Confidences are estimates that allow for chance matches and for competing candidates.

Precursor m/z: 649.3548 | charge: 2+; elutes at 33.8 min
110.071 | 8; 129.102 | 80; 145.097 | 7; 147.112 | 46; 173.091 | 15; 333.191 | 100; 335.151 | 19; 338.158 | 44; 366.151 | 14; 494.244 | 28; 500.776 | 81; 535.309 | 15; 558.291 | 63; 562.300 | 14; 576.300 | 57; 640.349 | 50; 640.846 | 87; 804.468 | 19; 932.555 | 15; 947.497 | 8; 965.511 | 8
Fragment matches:
110.071,immonium H
129.102,y1-18
147.112,y1
333.191,y2
338.158,a4
366.151,b4
494.244,b5
535.309,y8^2
576.300,b10^2
640.349,p-18^2
932.555,y7
947.497,b9-18
965.511,b9
Rank 1: GGNHKTLKEWK (confidence 99%)
Modifications: none | Matched intensity: 61% | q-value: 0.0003 | From protein: Transcriptional regulator MvaT, P16 subunit (PP_1366, Q88N50) | Protein positions: 99-109 | Observed mass: 1296.695 Da

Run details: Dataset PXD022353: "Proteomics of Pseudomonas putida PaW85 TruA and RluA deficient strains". This sample is of Pseudomonas putida KT2440 origin. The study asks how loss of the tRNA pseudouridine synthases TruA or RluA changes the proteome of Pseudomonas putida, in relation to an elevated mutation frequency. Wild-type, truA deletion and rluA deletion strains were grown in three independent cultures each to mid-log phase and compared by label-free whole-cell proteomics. Conditions of this sample: strain: PaW85 (KT2440 isogenic); material: whole cells; genotype: truA deletion; medium: M9 glucose + casamino acids; time: mid-log phase. The enzyme used for digestion was trypsin. Spectrometer: LTQ Orbitrap XL.